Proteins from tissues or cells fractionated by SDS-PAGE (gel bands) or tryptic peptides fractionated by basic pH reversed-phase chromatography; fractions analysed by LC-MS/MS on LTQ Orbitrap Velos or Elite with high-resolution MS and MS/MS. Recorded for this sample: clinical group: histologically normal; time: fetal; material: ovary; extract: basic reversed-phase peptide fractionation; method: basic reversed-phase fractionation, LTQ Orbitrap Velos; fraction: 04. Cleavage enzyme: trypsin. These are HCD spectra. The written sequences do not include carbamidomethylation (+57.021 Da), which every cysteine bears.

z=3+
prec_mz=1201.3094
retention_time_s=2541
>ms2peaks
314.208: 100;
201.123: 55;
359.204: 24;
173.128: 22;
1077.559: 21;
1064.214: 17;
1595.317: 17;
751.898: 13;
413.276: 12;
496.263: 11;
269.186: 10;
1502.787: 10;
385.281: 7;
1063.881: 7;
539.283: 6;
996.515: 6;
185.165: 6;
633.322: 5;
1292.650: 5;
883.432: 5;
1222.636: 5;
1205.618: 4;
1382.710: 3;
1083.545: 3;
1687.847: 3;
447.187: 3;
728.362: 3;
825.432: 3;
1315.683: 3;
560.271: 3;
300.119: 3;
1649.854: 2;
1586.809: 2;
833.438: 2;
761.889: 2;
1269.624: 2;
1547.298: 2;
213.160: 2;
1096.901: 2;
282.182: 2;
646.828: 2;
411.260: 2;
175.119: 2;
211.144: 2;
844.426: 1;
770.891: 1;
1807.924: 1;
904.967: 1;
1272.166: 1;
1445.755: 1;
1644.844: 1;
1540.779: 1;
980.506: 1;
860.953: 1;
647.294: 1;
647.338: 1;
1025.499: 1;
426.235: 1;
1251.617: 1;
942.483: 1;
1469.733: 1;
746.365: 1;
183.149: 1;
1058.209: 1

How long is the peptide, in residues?
Peptide length = 32 residues.

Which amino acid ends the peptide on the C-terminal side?
Residue: arginine (R).

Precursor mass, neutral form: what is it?
Subtract 1.00728 from the m/z and multiply the result by 3: 3600.906 Da.

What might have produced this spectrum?
SLLVPSDFLSVHLSWLSAFPLSQPFSLHHPSR 0.99

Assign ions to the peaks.
175.119: y(1)
359.204: y(3)
496.263: y(4)
633.322: y(5)
833.438: y(7)
980.506: y(8)
1077.559: y(9)
539.283: y(9)(2+)
1205.618: y(10)
1292.650: y(11)
646.828: y(11)(2+)
1502.787: y(13)
751.898: y(13)(2+)
1649.854: y(14)
825.432: y(14)(2+)
860.953: y(15)(2+)
1807.924: y(16)
1222.636: y(21)(2+)
1272.166: y(22)(2+)
1315.683: y(23)(2+)
1445.755: y(25)(2+)
1595.317: y(28)(2+)
1644.844: y(29)(2+)
1096.901: y(29)(3+)
201.123: b(2)
314.208: b(3)
413.276: b(4)
1586.809: y(28)-17(2+)
173.128: a(2)
385.281: a(4)
183.149: PL-28 internal
185.165: LV-28 internal
211.144: PL internal
213.160: LV internal
300.119: PSD internal
426.235: PLSQ internal
447.187: PSDF internal
560.271: PSDFL internal